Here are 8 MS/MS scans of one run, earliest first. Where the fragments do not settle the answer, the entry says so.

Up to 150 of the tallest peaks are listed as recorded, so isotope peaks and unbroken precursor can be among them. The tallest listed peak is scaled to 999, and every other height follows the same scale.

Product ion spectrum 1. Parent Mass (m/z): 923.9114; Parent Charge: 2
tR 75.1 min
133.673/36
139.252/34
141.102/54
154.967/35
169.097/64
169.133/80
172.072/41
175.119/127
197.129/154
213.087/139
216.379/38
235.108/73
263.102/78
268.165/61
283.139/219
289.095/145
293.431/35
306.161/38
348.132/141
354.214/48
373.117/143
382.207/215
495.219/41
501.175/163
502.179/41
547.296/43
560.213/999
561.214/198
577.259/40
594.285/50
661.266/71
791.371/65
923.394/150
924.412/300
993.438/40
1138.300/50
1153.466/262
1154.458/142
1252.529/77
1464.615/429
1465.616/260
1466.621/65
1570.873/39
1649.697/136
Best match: VPANPDVC[+57.0215]SDEDIQMR as its M+1 isotope
Conf.: 0.99
Formula: C74H120N22O29S2
Explained intensity: 48%
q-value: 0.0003
Peak annotations:
mz,ion
175.119,y1
306.161,y2
547.296,y4
791.371,y6
993.438,y8
1153.466,y9
1252.529,y10
1464.615,y12
1649.697,y14
197.129,b2
268.165,b3
382.207,b4
594.285,b6
577.259,b6-NH3
169.133,a2
354.214,a4
141.102,internal PA-CO
169.097,internal PA
213.087,internal PD
283.139,internal PAN
495.219,internal PANPD
1465.616,y12 isotope
1466.621,y12 2nd isotope

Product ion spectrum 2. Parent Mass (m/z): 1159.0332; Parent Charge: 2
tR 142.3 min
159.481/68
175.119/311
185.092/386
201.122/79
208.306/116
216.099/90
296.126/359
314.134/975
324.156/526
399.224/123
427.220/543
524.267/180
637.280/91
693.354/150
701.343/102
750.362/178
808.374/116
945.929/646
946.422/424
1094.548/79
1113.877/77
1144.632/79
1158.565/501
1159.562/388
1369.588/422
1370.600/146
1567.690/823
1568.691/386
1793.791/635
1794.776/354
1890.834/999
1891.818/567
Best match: PSELPPEPTPGYEDDEEFLR
Conf.: 0.90
Formula: C103H149N23O38
Explained intensity: 72%
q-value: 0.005
Peak annotations:
mz,ion
175.119,y1
693.354,y5
808.374,y6
1369.588,y11
1567.690,y13
1793.791,y15
1890.834,y16
945.929,y16 2+
185.092,b2
314.134,b3
427.220,b4
524.267,b5
750.362,b7
296.126,b3-H2O
399.224,a4
324.156,internal PPE
1370.600,y11 isotope
1568.691,y13 isotope

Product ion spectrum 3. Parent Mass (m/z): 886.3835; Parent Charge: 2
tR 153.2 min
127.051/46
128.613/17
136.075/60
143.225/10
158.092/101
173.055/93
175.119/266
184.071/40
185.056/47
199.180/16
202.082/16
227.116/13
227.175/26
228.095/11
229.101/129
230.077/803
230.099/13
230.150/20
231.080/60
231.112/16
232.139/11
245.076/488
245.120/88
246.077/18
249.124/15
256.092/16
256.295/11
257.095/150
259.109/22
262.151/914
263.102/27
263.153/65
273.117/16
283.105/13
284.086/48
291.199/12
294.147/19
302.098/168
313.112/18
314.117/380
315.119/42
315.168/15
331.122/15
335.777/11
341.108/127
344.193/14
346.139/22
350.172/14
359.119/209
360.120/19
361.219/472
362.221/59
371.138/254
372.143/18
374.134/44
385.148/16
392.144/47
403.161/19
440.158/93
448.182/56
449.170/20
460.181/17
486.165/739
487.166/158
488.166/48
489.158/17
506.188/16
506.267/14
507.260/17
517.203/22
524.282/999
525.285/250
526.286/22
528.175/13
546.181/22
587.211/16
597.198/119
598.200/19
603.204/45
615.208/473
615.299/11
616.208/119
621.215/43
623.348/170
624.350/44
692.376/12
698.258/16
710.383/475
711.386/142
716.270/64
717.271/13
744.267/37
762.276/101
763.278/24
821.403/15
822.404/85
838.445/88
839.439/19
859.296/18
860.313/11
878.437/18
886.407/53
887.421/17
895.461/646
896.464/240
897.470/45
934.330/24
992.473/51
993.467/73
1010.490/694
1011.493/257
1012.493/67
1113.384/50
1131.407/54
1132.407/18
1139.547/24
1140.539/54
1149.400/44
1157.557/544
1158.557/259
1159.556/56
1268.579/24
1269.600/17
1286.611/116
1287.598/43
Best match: C[+39.9949]LGGDEFDGQSVYVSR
Conf.: 0.75
Peak annotations:
mz,ion
175.119,y1
262.151,y2
361.219,y3
524.282,y4
623.348,y5
710.383,y6
838.445,y7
895.461,y8
1010.490,y9
1157.557,y10
1286.611,y11
257.095,b2
314.117,b3
371.138,b4
486.165,b5
615.208,b6
762.276,b7
934.330,b9
158.092,y1-NH3
344.193,y3-NH3
506.267,y4-H2O
507.260,y4-NH3
692.376,y6-H2O
878.437,y8-NH3
992.473,y9-H2O
993.467,y9-NH3
1139.547,y10-H2O
1140.539,y10-NH3
1268.579,y11-H2O
597.198,b6-H2O
744.267,b7-H2O
859.296,b8-H2O
1131.407,b11-H2O
229.101,a2
587.211,a6
173.055,internal GD
230.077,internal GGD
245.076,internal DE
263.102,internal FD
273.117,internal GQS
284.086,internal GDE-H2O
302.098,internal GDE
315.168,internal QSV
350.172,internal SVY
359.119,internal GGDE
374.134,internal DEF-H2O
392.144,internal DEF
448.182,internal FDGQ
449.170,internal GDEF
136.075,immonium Y
231.080,internal GGD isotope
246.077,internal DE isotope
263.153,y2 isotope
315.119,b3 isotope
360.120,internal GGDE isotope
362.221,y3 isotope
372.143,b4 isotope
487.166,b5 isotope
488.166,b5 2nd isotope
525.285,y4 isotope
526.286,y4 2nd isotope
598.200,b6-H2O isotope
616.208,b6 isotope
624.350,y5 isotope
711.386,y6 isotope
763.278,b7 isotope
896.464,y8 isotope
897.470,y8 2nd isotope
1011.493,y9 isotope
1012.493,y9 2nd isotope
1132.407,b11-H2O isotope
1158.557,y10 isotope
1159.556,y10 2nd isotope

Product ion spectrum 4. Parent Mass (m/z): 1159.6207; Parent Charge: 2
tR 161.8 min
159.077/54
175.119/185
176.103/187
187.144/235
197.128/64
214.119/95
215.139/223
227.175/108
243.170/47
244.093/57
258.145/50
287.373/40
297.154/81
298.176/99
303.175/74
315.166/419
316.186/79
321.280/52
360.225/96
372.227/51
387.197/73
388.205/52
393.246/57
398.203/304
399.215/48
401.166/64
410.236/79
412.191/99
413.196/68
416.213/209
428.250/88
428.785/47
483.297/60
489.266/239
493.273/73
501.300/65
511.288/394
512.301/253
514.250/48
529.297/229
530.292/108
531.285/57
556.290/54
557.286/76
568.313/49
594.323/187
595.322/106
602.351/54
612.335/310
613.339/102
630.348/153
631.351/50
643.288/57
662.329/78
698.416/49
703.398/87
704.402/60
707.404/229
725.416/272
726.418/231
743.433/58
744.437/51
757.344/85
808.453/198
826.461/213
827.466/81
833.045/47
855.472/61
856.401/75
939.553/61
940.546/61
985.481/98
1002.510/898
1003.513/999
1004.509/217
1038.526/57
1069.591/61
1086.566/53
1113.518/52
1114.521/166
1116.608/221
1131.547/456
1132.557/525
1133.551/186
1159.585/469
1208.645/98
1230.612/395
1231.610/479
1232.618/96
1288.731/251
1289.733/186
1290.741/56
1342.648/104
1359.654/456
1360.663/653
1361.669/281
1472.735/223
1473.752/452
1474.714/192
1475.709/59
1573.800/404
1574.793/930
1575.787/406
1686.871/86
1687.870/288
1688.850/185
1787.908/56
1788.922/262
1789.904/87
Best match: TLTGRTITLEVEPSDTIENVK as its M+2 isotope
Conf.: 0.99
Formula: C99H170N26O37
Explained intensity: 64%
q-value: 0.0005
Peak annotations:
mz,ion
360.225,y3
489.266,y4
602.351,y5
703.398,y6
1002.510,y9
1131.547,y10
1230.612,y11
1359.654,y12
1472.735,y13
1573.800,y14
1686.871,y15
1787.908,y16
215.139,b2
316.186,b3
529.297,b5
630.348,b6
743.433,b7
985.481,y9-NH3
1113.518,y10-H2O
1114.521,y10-NH3
1342.648,y12-NH3
197.128,b2-H2O
298.176,b3-H2O
511.288,b5-H2O
612.335,b6-H2O
725.416,b7-H2O
826.461,b8-H2O
939.553,b9-H2O
1069.591,b10-NH3
187.144,a2
401.166,internal PSDT
514.250,internal PSDTI
643.288,internal PSDTIE
613.339,b6-H2O isotope
631.351,b6 isotope
704.402,y6 isotope
726.418,b7-H2O isotope
744.437,b7 isotope
827.466,b8-H2O isotope
1003.513,y9 isotope
1004.509,y9 2nd isotope
1132.557,y10 isotope
1133.551,y10 2nd isotope
1231.610,y11 isotope
1232.618,y11 2nd isotope
1360.663,y12 isotope
1361.669,y12 2nd isotope
1574.793,y14 isotope
1575.787,y14 2nd isotope
1687.870,y15 isotope
1788.922,y16 isotope

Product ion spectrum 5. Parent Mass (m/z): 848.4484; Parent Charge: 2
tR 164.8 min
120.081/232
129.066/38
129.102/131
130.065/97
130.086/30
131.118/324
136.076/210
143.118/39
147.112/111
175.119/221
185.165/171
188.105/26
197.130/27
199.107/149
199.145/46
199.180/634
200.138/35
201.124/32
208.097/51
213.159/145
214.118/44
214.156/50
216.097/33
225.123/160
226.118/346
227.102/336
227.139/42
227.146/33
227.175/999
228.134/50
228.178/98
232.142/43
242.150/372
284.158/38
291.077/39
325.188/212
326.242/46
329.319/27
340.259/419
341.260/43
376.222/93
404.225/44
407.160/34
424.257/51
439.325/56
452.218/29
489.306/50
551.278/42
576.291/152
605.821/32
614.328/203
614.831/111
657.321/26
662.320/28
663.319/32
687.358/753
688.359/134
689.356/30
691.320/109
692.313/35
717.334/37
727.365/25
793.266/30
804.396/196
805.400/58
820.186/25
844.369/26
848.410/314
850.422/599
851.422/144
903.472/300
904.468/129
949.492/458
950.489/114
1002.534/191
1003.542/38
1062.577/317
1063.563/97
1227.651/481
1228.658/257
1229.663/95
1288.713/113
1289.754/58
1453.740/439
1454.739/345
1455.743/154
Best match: LQPEPQVVLDC[+57.0215]ALGR as its M+1 isotope
Conf.: 0.99
Formula: C73H123N21O23S
Explained intensity: 34%
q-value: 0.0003
Peak annotations:
mz,ion
175.119,y1
232.142,y2
576.291,y5
691.320,y6
804.396,y7
903.472,y8
1002.534,y9
1227.651,y11
614.328,y11 2+
1453.740,y13
727.365,y13 2+
242.150,b2
605.821,y11-NH3 2+
225.123,b2-NH3
214.156,a2
325.188,internal PQV
424.257,internal PQVV
551.278,internal PEPQV
614.831,y11 2+ isotope
805.400,y7 isotope
904.468,y8 isotope
1003.542,y9 isotope
1228.658,y11 isotope
1229.663,y11 2nd isotope
1454.739,y13 isotope
1455.743,y13 2nd isotope

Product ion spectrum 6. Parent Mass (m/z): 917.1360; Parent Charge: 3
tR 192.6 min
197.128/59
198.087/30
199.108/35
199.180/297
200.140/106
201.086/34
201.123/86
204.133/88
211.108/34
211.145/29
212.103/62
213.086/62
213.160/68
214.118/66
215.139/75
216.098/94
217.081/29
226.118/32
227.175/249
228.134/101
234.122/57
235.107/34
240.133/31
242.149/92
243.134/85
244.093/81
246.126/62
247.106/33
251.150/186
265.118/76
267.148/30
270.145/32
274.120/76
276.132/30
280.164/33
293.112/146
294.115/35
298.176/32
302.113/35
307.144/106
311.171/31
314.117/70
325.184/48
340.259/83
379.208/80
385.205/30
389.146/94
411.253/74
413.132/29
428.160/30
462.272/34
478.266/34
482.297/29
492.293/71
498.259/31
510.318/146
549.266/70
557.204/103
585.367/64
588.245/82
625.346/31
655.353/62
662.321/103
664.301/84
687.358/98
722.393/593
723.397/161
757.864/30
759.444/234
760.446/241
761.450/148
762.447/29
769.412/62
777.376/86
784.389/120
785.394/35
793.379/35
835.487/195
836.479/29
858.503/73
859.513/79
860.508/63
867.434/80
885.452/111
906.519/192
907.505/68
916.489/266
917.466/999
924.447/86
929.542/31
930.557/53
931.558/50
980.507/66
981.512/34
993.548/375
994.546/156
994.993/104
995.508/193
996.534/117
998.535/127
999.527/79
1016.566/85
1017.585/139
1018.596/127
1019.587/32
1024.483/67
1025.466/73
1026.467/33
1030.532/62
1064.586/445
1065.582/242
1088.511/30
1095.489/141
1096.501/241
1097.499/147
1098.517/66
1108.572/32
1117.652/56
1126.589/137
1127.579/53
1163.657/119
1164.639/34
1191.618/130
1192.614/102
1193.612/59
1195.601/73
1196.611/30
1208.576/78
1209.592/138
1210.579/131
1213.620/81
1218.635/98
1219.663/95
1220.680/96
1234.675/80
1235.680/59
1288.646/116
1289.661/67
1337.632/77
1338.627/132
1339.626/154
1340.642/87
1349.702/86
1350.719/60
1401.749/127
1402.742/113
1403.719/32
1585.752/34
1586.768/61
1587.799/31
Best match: IHQLYETLQSWDAVASALPDVVHR as its M+1 isotope
Conf.: 0.99
Formula: C124H190N34O37
Explained intensity: 31%
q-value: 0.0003
Peak annotations:
mz,ion
411.253,y3
510.318,y4
625.346,y5
722.393,y6
835.487,y7
906.519,y8
993.548,y9
1064.586,y10
1163.657,y11
1234.675,y12
1349.702,y13
251.150,b2
379.208,b3
492.293,b4
655.353,b5
784.389,b6
885.452,b7
998.535,b8
1126.589,b9
1213.620,b10
757.864,b12 2+
1585.752,b13
793.379,b13 2+
867.434,b7-H2O
980.507,b8-H2O
1108.572,b9-H2O
1195.601,b10-H2O
242.149,internal AVA
389.146,internal SWD
723.397,y6 isotope
785.394,b6 isotope
981.512,b8-H2O isotope
994.546,y9 isotope
1065.582,y10 isotope
1196.611,b10-H2O isotope
1235.680,y12 isotope
1586.768,b13 isotope

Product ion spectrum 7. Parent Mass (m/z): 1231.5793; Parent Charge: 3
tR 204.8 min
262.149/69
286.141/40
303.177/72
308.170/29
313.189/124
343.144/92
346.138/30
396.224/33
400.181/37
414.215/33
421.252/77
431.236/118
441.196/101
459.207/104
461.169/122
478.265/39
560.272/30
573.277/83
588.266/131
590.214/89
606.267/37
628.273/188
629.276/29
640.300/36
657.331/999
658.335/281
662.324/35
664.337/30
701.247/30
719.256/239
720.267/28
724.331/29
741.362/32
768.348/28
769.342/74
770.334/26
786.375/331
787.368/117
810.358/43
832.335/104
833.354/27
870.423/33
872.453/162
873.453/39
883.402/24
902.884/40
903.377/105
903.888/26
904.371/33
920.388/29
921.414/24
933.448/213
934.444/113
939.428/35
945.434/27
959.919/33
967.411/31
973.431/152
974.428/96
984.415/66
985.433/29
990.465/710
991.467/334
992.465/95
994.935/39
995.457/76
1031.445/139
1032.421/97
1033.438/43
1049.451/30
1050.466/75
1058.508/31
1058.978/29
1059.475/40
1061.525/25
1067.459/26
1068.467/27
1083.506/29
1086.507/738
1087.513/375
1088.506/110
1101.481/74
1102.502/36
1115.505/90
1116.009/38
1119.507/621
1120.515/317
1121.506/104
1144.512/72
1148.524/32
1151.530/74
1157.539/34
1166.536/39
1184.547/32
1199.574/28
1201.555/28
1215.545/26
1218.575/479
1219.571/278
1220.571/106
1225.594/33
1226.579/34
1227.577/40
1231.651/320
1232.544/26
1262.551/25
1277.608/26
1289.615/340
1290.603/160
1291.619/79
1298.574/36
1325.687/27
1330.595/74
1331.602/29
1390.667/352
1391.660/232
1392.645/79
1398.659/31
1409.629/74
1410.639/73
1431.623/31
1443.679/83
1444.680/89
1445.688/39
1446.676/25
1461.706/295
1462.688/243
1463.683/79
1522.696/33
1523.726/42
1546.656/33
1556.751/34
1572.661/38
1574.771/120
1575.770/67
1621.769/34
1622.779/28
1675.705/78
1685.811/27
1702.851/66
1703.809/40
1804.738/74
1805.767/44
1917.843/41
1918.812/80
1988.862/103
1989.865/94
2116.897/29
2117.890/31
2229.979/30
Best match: SEELVDHYLPM[+15.9949]TDEELAKLATAVEGFEPEQQR as its M+2 isotope
Conf.: 0.90
Formula: C160H248N40O58S
Explained intensity: 67%
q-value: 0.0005
Peak annotations:
mz,ion
303.177,y2
431.236,y3
560.272,y4
657.331,y5
786.375,y6
933.448,y7
990.465,y8
1119.507,y9
1218.575,y10
1289.615,y11
1390.667,y12
1461.706,y13
1574.771,y14
1702.851,y15
459.207,b4
810.358,b7
973.431,b8
1086.507,b9
1330.595,b11
1431.623,b12
1546.656,b13
1675.705,b14
1804.738,b15
902.884,b15 2+
1917.843,b16
1988.862,b17
994.935,b17 2+
1058.978,b18 2+
1201.555,b21 2+
414.215,y3-NH3
640.300,y5-NH3
768.348,y6-H2O
769.342,y6-NH3
1101.481,y9-H2O
1102.502,y9-NH3
1443.679,y13-H2O
1444.680,y13-NH3
1556.751,y14-H2O
441.196,b4-H2O
1050.466,b18-NH3 2+
1277.608,b23-H2O 2+
1621.769,b29-H2O 2+
1685.811,b30-H2O 2+
945.434,a8
1058.508,a9
286.141,internal VEG
461.169,internal PM[+15.9949]TD
590.214,internal PM[+15.9949]TDE
719.256,internal PM[+15.9949]TDEE
658.335,y5 isotope
934.444,y7 isotope
974.428,b8 isotope
991.467,y8 isotope
992.465,y8 2nd isotope
1059.475,b18 2+ isotope
1087.513,b9 isotope
1120.515,y9 isotope
1219.571,y10 isotope
1220.571,y10 2nd isotope
1331.602,b11 isotope
1391.660,y12 isotope
1445.688,y13-NH3 isotope
1575.770,y14 isotope
1989.865,b17 isotope

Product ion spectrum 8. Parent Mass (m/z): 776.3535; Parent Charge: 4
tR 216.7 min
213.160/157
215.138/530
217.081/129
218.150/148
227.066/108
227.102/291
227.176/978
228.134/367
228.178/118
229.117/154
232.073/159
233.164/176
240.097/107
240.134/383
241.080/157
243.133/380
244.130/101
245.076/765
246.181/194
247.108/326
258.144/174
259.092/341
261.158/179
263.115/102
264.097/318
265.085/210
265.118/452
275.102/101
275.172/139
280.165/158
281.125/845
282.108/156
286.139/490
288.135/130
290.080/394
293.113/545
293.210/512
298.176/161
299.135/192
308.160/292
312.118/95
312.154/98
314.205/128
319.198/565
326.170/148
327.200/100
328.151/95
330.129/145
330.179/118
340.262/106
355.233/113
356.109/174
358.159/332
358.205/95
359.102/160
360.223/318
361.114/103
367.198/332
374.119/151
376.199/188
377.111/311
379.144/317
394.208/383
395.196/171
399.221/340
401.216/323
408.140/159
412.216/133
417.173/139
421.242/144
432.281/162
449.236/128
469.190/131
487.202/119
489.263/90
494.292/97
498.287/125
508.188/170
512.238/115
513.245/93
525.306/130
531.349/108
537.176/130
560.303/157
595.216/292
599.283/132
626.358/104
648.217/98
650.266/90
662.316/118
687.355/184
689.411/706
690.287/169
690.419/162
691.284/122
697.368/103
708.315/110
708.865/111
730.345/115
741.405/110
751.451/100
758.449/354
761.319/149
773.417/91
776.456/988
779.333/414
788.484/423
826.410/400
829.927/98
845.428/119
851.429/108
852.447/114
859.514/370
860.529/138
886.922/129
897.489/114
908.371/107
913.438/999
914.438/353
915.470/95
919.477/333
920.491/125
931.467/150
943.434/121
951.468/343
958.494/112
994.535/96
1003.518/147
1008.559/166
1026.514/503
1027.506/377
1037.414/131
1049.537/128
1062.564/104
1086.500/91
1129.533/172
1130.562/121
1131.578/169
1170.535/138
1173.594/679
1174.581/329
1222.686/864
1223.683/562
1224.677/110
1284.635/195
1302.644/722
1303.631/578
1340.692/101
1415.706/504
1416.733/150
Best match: FAC[+57.0215]ESIAEEYEDELIEFLSHEAENVK as its M+1 isotope
Conf.: 0.99
Formula: C136H201N31O50S
Explained intensity: 26%
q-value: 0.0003
Peak annotations:
mz,ion
246.181,y2
360.223,y3
489.263,y4
560.303,y5
826.410,y7
913.438,y8
1026.514,y9
1173.594,y10
1302.644,y11
1415.706,y12
886.922,y15 2+
951.468,y16 2+
379.144,b3
508.188,b4
595.216,b5
708.315,b6
779.333,b7
908.371,b8
1037.414,b9
1284.635,y11-H2O
690.287,b6-H2O
761.319,b7-H2O
312.118,internal AEE-H2O
330.129,internal AEE
356.109,internal EDE-H2O
358.159,internal DEL
359.102,internal C[+57.0215]ES-H2O
374.119,internal EDE
377.111,internal C[+57.0215]ES
408.140,internal YED
487.202,internal EDEL
691.284,b6-H2O isotope
914.438,y8 isotope

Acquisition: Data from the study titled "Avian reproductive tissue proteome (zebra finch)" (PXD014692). Derived from Taeniopygia guttata. The sample: run type: fraction series; extract: RIPA buffer protein extract, SDS-PAGE in-gel tryptic digest. Peptides were generated by digestion with trypsin. How were the spectra acquired? On Q Exactive, using HCD.